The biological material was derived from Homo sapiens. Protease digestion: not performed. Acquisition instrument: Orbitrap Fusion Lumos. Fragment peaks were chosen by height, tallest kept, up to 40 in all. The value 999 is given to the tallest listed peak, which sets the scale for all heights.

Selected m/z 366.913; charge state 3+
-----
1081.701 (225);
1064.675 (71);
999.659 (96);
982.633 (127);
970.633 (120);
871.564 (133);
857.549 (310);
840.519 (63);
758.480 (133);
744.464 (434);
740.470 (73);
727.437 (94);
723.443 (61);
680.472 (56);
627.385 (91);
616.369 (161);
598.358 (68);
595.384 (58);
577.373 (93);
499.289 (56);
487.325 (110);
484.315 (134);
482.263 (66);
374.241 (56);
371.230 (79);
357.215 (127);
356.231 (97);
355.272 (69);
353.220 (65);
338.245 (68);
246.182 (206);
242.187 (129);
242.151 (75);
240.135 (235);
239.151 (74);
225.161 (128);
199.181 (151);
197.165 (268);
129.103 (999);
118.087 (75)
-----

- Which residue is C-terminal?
  V (valine).

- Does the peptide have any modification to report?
  Negative.

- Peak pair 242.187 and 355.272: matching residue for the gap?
  Here the gap is 113.085, a match for leucine or isoleucine (L/I) with its residue mass of 113.084.

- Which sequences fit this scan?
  {"KILKELQKV": "99%"}

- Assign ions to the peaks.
  118.087: y1 | 225.161: b2-NH3 | 242.187: b2 | 246.182: y2 | 338.245: b3-NH3 | 353.220: internal LKE-H2O | 355.272: b3 | 356.231: y3-H2O | 357.215: y3-NH3 | 371.230: internal LKE | 374.241: y3 | 484.315: internal ILKE | 487.325: y4 | 499.289: internal KELQ | 595.384: b5-NH3 | 598.358: y5-H2O | 616.369: y5 | 727.437: y6-NH3 | 744.464: y6 | 840.519: y7-NH3 | 857.549: y7 | 970.633: y8

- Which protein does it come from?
  Ankyrin repeat and KH domain-containing protein 1 (ANKHD1, Q8IWZ3), residues 833 to 841.

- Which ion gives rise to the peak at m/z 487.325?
  m/z: 487.325 | Ion: y4 | Description: the last 4 residues (LQKV), charge 1+

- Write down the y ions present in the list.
  y1, y2, y3, y4, y5, y6, y7 and y8.